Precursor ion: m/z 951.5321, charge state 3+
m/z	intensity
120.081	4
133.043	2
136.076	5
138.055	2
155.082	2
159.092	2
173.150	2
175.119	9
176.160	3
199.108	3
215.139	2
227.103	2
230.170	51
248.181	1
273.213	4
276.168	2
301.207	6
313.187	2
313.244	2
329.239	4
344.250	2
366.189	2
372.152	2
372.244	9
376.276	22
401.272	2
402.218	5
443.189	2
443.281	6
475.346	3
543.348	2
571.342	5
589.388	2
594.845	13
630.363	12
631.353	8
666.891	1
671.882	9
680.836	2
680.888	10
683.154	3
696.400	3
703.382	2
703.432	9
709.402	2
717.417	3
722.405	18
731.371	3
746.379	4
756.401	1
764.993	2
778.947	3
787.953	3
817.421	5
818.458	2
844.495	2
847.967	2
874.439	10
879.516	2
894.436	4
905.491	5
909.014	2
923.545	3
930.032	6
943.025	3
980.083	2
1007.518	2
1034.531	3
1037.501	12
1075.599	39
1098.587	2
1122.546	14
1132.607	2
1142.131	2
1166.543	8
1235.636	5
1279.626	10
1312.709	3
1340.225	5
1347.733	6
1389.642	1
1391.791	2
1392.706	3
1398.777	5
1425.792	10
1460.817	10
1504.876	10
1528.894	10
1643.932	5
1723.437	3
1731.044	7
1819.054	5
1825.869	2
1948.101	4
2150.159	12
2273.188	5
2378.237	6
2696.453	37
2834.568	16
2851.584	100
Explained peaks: {"intact tag": 230.170, "y1": 376.276, "b8": 1122.546, "b15": 2150.159, "y9": 1504.876, "y4": 703.432, "b2": 372.244, "y11": 1731.044, "b1": 301.207, "b17": 2378.237, "b3": 443.281, "Y immonium": 136.076, "y6": 905.491, "b4": 571.342, "b12": 1819.054, "b9": 1235.636, "b6": 894.436, "a1": 273.213, "b13": 1948.101, "y7": 1034.531, "y2": 475.346, "y12^2": 923.545, "y8^2": 696.400, "b5": 731.371, "C(cam) immonium": 133.043, "y5": 818.458, "b16^2": 1132.607, "DNNV internal": 443.189, "y8": 1391.791, "a2": 344.250, "y3": 589.388, "a4": 543.348, "b7": 1007.518, "y13^2": 980.083}
Candidate peptides:
- (+229.16)-AAAQC(+57.02)YIDLIIK(+229.16)ESDNNVK(+229.16): 0.99
PTMs: a TMT 6/10/11-plex tag on the N-terminus, carbamidomethylation on C5, a TMT 6/10/11-plex tag on K12 and a TMT 6/10/11-plex tag on K19 | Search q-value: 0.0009 | Species: Homo sapiens | Neutral mass: 2851.574 Da

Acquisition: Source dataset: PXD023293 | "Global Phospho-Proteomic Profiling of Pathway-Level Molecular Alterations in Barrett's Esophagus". Material from Homo sapiens was analysed. Sample details: material: esophageal biopsy; multiplexed: Barrett's esophagus, paired adjacent normal and non-Barrett's control biopsies. Cleavage enzyme: trypsin. Analysis was carried out on Q Exactive HF-X. Processing: isotope clusters collapsed and converted to charge 1; other peaks left as measured.